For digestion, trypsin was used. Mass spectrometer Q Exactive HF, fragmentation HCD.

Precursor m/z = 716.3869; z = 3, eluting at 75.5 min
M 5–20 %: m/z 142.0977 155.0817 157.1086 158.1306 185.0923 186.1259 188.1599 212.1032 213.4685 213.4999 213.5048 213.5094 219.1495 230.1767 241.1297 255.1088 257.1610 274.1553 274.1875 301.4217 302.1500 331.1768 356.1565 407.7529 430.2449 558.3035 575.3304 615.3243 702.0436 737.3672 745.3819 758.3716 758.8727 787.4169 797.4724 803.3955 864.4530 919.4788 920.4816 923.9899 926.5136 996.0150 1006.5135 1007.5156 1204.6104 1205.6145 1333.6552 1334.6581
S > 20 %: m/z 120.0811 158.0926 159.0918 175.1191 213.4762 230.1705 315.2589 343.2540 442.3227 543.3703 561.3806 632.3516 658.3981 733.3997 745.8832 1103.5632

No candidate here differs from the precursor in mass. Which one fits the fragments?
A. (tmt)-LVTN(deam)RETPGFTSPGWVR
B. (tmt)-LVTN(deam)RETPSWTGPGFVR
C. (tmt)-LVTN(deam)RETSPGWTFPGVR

Pick B, (tmt)-LVTN(deam)RETPSWTGPGFVR. Compare the matched b and y ions: 12 for A, 16 for B and 13 for C.

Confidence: 99%
Fragment matches: y1 (175.1191), intact tag (230.1705), b1 (343.2540), imm F (120.0811), imm W (159.0918), b4 (658.3981), b2 (442.3227), y10 (1103.5632), y7 (733.3997), y6 (632.3516), a1 (315.2589), b3 (543.3703), y1-NH3 (158.0926), internal GP (155.0817), b5-NH3 (797.4724), internal PGF (302.1500), internal GPG (212.1032), y9 13C (1007.5156), y2-NH3 (257.1610), y5 (575.3304), b6-NH3 (926.5136), y9 (1006.5135), y6-NH3 (615.3243), y2 (274.1875), y13^2 (745.3819), y8 13C (920.4816), y8 (919.4788), y5-NH3 (558.3035), internal PS (185.0923), b5^2 (407.7529), y11 13C (1205.6145), y11 (1204.6104), y1-H2O (157.1086), y12 (1333.6552)